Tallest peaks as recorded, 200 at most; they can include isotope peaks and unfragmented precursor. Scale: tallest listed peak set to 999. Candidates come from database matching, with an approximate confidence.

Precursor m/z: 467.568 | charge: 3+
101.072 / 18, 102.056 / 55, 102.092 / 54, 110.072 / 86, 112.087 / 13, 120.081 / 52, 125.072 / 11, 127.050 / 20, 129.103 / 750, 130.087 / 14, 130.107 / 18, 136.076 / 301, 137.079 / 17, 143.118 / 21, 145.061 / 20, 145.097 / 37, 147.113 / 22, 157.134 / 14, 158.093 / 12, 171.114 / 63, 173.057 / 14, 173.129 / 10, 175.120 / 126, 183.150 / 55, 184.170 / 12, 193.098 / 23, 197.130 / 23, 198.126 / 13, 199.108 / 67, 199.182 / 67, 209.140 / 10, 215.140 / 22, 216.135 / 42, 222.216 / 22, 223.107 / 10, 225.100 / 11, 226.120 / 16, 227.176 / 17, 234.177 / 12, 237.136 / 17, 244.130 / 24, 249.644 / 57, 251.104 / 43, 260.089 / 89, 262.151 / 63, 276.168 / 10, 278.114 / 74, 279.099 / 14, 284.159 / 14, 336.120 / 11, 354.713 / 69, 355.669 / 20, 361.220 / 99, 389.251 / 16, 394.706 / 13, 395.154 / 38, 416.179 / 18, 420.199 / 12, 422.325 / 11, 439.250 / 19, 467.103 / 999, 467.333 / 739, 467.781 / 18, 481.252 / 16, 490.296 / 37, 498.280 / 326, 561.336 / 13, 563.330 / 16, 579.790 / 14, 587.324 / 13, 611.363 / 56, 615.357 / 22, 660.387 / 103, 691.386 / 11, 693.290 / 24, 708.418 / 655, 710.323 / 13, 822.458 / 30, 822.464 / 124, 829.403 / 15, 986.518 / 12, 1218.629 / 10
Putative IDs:
1. (cam)-VSGDYNPIHVSR - 0.70
2. anything else - 0.30
Observed mass: 1399.682 Da
Identified fragments:
* 175.120 = y1+ +R
* 262.151 = y2+ +S
* 361.220 = y3+ +V
* 498.280 = y4+ +H
* 249.644 = y4++
* 611.363 = y5+ +I
* 708.418 = y6+ +P
* 354.713 = y6++
* 822.458 = y7+ +N
* 244.130 = b2+ +(cam)-VS
* 416.179 = b4+ +GD
* 693.290 = b6+ +YN
* 158.093 = y1-NH3+
* 481.252 = y4-NH3+
* 691.386 = y6-NH3+
* 226.120 = b2-H2O+
* 129.103 = a1+
* 216.135 = a2+
* 127.050 = internal-SG-H2O
* 145.061 = internal-SG
* 173.057 = internal-GD
* 209.140 = internal-HV-CO
* 237.136 = internal-HV
* 251.104 = internal-DY-CO
* 260.089 = internal-SGD
* 278.114 = internal-YN
* 279.099 = internal-DY
* 336.120 = internal-GDY
* 110.072 = Imm-H
* 112.087 = Imm-R-NH3
* 136.076 = Imm-Y
* 130.107 = a1+ isotope
* 137.079 = Imm-Y isotope

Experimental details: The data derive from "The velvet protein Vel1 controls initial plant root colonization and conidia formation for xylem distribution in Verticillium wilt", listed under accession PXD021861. Sampled organism(s): Verticillium dahliae JR2. The peptides result from digestion with trypsin. Mass spectrometer used: Q Exactive HF. Charge deconvolution was applied to those fragments whose charge was readable.